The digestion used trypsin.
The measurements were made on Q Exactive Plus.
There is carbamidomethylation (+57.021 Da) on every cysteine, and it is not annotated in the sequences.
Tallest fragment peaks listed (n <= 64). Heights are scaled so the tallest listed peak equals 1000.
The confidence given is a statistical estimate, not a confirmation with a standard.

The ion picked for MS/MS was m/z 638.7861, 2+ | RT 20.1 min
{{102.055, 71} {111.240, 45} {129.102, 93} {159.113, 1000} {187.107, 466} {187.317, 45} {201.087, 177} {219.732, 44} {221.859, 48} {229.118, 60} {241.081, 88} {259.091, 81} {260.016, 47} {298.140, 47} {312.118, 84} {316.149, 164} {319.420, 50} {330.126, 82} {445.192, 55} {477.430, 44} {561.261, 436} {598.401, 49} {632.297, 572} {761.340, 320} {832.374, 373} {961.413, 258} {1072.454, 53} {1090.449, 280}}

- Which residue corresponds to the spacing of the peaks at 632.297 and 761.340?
  Subtraction gives 129.043, which matches the residue mass of glutamate (E) (129.043).

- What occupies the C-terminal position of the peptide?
  Alanine, symbol A.

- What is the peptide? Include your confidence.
  SVEEAEAGEREA
Estimated probability: 99%

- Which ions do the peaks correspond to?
  561.261,y5
632.297,y6
761.340,y7
832.374,y8
961.413,y9
187.107,b2
316.149,b3
445.192,b4
201.087,y2-H2O
1072.454,y10-H2O
298.140,b3-H2O
159.113,a2
229.118,internal VE
241.081,internal EE-H2O
259.091,internal EE
312.118,internal EEA-H2O
330.126,internal EEA
102.055,imm E